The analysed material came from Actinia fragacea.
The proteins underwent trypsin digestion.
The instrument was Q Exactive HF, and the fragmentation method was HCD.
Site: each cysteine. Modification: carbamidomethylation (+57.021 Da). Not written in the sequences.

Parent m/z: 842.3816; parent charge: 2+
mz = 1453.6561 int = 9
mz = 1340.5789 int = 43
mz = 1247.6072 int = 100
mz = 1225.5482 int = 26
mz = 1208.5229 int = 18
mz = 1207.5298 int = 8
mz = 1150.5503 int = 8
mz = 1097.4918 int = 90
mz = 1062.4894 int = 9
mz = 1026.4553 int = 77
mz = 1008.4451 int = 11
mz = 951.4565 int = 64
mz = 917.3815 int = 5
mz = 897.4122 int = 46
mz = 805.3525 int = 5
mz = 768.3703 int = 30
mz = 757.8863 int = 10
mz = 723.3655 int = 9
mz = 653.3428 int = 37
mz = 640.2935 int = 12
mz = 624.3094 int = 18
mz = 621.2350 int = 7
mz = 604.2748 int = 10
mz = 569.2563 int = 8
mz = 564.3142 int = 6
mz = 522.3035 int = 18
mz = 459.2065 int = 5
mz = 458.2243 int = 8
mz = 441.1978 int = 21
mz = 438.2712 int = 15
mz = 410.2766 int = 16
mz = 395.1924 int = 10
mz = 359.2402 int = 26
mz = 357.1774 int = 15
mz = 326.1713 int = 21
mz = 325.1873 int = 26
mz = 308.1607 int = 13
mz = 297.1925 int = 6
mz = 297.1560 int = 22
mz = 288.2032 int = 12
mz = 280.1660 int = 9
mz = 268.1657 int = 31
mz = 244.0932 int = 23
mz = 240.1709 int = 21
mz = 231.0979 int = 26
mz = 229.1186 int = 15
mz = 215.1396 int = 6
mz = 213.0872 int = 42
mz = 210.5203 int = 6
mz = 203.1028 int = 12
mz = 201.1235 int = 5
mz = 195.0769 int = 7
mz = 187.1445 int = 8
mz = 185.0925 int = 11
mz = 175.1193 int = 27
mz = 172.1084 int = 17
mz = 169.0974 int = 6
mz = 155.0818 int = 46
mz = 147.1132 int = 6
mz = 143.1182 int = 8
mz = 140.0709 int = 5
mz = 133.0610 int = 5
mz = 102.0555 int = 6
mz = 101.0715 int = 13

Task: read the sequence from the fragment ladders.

The neutral mass is 1682.749 Da for the 2+ precursor at m/z 842.3816.

The y series is read from the C-terminus and starts from water plus a proton (19.018):
y1 175.1193: +156.1015 = R
y2 288.2032: +113.0839 = L/I
y3 359.2402: +71.0370 = A
y4 522.3035: +163.0633 = Y
y5 653.3428: +131.0393 = M
y6 768.3703: +115.0275 = D
y7 897.4122: +129.0419 = E
y8 1026.4553: +129.0431 = E
y9 1097.4918: +71.0365 = A
y10 1225.5482: +128.0564 = Q
y11 1340.5789: +115.0307 = D
y12 1453.6561: +113.0772 = L/I
From the last y ion to the whole peptide (MH+): 230.10 = a gap consistent with E + T, or M + V

b series, read from the N-terminus, beginning at a proton (1.007):
b2 231.0979: +230.0906 = a gap consistent with E + T, or M + V
b4 459.2065: +228.1086 = a gap consistent with D + L/I, or E + V, or M + P

The steps fix (230.0906 Da)LDQAEEDMYALR, where a mass stands for residues that they leave open. Read L as L or I.

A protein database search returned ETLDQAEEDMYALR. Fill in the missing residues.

230.0906 Da is ET, whose residues add up to 230.090.
Total: 1682.746 Da calculated, 1682.749 Da from the precursor.

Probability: 99%
Peaks accounted for:
175.1193 y1
288.2032 y2
359.2402 y3
522.3035 y4
653.3428 y5
768.3703 y6
897.4122 y7
1026.4553 y8
1097.4918 y9
1225.5482 y10
1340.5789 y11
1453.6561 y12
231.0979 b2
459.2065 b4
1008.4451 y8-H2O
1207.5298 y10-H2O
1208.5229 y10-NH3
604.2748 y10-H2O^2
213.0872 b2-H2O
326.1713 b3-H2O
441.1978 b4-H2O
569.2563 b5-H2O
640.2935 b6-H2O
102.0555 a1
203.1028 a2
187.1445 int TL-CO
201.1235 int LD-CO
215.1396 int TL
229.1186 int LD
244.0932 int DQ
357.1774 int LDQ
458.2243 int TLDQ
101.0715 Q immonium
Looks chimeric with: GIPGIPAQPMGYGDAIK (2+), giving y1 147.1132, b3 268.1657, b4 325.1873, b5 438.2712, y7 723.3655, y9 951.4565, y11 1150.5503, y12 1247.6072